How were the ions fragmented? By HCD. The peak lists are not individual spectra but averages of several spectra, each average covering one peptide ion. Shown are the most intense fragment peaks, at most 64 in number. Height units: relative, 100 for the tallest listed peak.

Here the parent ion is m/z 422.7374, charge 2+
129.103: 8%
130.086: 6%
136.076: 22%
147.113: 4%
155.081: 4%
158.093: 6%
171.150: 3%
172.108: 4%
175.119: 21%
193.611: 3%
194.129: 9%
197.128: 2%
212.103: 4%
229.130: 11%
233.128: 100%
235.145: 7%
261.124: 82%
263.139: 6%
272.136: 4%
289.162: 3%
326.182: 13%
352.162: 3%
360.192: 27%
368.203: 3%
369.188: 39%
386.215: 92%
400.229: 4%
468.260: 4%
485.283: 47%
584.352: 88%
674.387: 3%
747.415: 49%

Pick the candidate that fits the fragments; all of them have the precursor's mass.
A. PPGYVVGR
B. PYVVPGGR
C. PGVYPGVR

Choice B (PYVVPGGR).

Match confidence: 99%
Annotation: {"136.076": "immonium Y", "155.081": "PG internal", "158.093": "y1-NH3+", "175.119": "y1+", "193.611": "y4++", "197.128": "VP internal", "212.103": "PGG internal", "233.128": "a2+", "235.145": "YV-CO internal", "261.124": "b2+", "263.139": "YV internal", "272.136": "y3-NH3+", "289.162": "y3+", "360.192": "b3+", "368.203": "y4-H2O+", "369.188": "y4-NH3+", "386.215": "y4+", "468.260": "y5-NH3+", "485.283": "y5+", "584.352": "y6+", "747.415": "y7+"}